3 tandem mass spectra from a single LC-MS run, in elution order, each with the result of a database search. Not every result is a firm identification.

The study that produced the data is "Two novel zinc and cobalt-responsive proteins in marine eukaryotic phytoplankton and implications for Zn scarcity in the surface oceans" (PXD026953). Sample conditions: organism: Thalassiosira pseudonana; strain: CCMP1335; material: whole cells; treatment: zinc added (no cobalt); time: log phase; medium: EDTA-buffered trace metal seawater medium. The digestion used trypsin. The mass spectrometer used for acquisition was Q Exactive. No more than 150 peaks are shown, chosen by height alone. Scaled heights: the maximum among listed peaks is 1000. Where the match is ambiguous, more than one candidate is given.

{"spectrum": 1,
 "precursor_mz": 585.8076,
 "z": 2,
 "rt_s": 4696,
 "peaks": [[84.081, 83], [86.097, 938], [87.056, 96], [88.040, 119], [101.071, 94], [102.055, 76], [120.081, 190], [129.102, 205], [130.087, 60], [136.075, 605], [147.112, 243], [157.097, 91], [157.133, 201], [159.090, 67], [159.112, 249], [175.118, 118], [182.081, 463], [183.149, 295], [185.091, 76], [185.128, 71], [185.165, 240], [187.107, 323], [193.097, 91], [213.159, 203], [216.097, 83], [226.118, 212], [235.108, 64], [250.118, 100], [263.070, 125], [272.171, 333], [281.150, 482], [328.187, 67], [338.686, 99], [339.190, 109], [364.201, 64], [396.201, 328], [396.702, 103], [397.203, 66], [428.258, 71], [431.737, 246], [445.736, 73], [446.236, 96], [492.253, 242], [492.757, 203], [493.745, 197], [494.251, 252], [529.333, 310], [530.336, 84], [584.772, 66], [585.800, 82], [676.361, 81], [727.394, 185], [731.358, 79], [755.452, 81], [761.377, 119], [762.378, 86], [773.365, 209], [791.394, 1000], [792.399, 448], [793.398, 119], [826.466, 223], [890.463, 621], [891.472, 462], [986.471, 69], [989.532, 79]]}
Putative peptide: none found
Neutral mass: 1169.601 Da

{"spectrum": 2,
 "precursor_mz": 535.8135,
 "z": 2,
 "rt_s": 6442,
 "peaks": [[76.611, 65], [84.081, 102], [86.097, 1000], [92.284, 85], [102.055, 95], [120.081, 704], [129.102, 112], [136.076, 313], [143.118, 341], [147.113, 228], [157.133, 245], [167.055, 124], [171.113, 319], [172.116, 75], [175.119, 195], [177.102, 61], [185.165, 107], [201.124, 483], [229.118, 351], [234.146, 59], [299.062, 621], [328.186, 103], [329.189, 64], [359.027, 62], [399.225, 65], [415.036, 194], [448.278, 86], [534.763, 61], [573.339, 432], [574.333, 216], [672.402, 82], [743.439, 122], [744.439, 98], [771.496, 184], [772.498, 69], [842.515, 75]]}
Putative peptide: DIVAVPTSIR
Confidence: 90%
Close rivals: none found
Mods: none | Monoisotopic mass: 1069.6132 Da | Error: -0.7 ppm | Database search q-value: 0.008 | Neutral mass: 1069.612 Da | Order not shown by the fragments: D1-I2, P6-I9
Peak assignments:
  86.097 immonium L/I
  201.124 a2
  573.339 y5
  229.118 b2
  143.118 internal-VA-CO
  171.113 internal-VA
  175.119 y1
  743.439 y7
  328.186 b3
  744.439 y7 13C
  672.402 y6
  842.515 y8
  172.116 internal-VA 13C
  399.225 b4

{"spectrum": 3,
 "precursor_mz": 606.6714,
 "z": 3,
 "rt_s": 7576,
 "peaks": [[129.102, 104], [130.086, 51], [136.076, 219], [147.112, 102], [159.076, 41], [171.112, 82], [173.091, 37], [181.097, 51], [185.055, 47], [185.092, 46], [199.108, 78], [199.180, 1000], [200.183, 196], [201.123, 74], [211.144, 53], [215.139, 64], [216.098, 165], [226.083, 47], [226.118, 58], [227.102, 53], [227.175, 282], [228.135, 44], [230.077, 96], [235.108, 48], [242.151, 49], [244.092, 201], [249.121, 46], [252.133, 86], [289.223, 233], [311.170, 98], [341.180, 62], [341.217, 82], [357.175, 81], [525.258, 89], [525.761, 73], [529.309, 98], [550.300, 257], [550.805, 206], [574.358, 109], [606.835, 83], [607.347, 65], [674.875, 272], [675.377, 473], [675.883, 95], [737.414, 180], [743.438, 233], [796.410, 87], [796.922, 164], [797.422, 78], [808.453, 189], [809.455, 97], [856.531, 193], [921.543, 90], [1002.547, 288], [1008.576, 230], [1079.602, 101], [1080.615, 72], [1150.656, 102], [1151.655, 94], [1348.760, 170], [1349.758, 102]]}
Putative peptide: none found
Neutral mass: 1816.992 Da